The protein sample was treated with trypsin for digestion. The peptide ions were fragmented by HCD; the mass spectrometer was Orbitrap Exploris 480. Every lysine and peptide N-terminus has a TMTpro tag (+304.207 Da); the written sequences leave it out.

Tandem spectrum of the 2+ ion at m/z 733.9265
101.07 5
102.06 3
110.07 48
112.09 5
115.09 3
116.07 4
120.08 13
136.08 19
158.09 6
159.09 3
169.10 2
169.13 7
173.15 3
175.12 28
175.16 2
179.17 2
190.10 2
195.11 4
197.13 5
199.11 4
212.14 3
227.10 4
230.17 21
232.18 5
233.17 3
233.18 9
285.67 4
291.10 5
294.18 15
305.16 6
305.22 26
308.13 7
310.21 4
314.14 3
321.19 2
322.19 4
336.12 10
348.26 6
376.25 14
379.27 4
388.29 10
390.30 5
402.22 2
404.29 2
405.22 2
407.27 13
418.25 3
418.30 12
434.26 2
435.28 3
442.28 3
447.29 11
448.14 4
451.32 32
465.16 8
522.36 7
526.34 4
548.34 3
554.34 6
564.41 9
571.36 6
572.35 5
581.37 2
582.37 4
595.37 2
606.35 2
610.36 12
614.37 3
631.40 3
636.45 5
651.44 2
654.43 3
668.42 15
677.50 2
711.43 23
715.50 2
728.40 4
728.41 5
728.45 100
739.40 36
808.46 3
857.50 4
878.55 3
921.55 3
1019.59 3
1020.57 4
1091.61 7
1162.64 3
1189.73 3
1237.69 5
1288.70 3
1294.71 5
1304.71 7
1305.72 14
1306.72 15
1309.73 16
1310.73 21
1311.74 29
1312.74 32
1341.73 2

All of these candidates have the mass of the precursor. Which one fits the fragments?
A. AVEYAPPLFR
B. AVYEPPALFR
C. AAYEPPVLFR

C: AAYEPPVLFR. Series b and y, matched ions: 5 for A, 5 for B and 12 for C.

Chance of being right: 99%
Fragment annotation: 102.06 = imm. E; 112.09 = imm. R-NH3; 120.08 = imm. F; 136.08 = imm. Y; 158.09 = y1-NH3; 175.12 = y1; 294.18 = int(PPV); 305.16 = y2-NH3; 305.22 = cleaved tag; 310.21 = int(PVL); 322.19 = y2; 348.26 = a1; 376.25 = b1; 407.27 = int(PPVL); 418.25 = y3-NH3; 435.28 = y3; 447.29 = b2; 554.34 = int(PPVLF); 582.37 = a3; 610.36 = b3; 614.37 = y5-NH3; 631.40 = y5; 711.43 = y6-NH3; 728.45 = y6; 739.40 = b4; 857.50 = y7; 1020.57 = y8; 1091.61 = y9